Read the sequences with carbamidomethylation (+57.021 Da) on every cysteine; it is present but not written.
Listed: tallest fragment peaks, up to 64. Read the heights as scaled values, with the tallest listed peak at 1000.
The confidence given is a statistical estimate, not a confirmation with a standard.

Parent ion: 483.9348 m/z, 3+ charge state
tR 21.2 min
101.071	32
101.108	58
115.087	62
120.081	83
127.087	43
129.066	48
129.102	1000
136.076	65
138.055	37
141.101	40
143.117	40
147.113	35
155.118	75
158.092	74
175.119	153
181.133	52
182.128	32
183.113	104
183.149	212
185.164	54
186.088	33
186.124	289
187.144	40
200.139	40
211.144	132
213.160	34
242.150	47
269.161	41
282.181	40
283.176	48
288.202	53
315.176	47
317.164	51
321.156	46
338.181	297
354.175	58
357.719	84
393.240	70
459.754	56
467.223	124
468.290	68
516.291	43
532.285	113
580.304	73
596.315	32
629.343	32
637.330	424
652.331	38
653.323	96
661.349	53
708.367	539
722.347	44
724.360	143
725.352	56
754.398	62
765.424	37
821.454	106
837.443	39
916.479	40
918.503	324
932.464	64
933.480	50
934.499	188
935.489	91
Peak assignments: [(175.119, "y1"), (338.181, "y2"), (467.223, "y3"), (580.304, "y4"), (637.330, "y5"), (708.367, "y6"), (821.454, "y7"), (918.503, "y8"), (459.754, "y8++"), (661.349, "y12++"), (200.139, "b2"), (532.285, "b5"), (629.343, "b6"), (315.176, "b6++"), (158.092, "y1-NH3"), (321.156, "y2-NH3"), (182.128, "b2-H2O"), (183.113, "b2-NH3"), (283.176, "b3-CH4SO"), (468.290, "b5-CH4SO"), (101.108, "a1"), (101.071, "int. AG-CO"), (129.066, "int. AG"), (183.149, "int. PL-CO"), (186.124, "int. GK"), (211.144, "int. PL"), (242.150, "int. LAG"), (282.181, "int. PLA"), (136.076, "imm Y")]
Possible sequences:
  KAM[+15.9949]GKPLAGLEYR	very high, 99%
Modified residues: oxidation on M3 | Calculated monoisotopic mass: 1448.7810 Da | Matched intensity: 55% | Cleavages seen: 10 of 12 | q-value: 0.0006 | Source protein: Pyruvate:ferredoxin oxidoreductase (nifJ, E6MEU9) | Protein positions: 732-744 | Stretches of unproven order: M3-K5

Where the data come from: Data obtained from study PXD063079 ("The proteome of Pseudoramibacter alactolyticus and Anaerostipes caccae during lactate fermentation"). Species in the dataset: Anaerostipes caccae and Pseudoramibacter alactolyticus. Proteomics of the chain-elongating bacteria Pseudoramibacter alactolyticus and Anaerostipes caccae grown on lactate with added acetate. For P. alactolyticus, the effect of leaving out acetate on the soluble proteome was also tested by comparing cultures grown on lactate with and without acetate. Sample conditions: material: cells; time: mid-exponential phase. The peptides come from proteins digested with trypsin. Fragmentation by HCD; spectra measured on Q Exactive.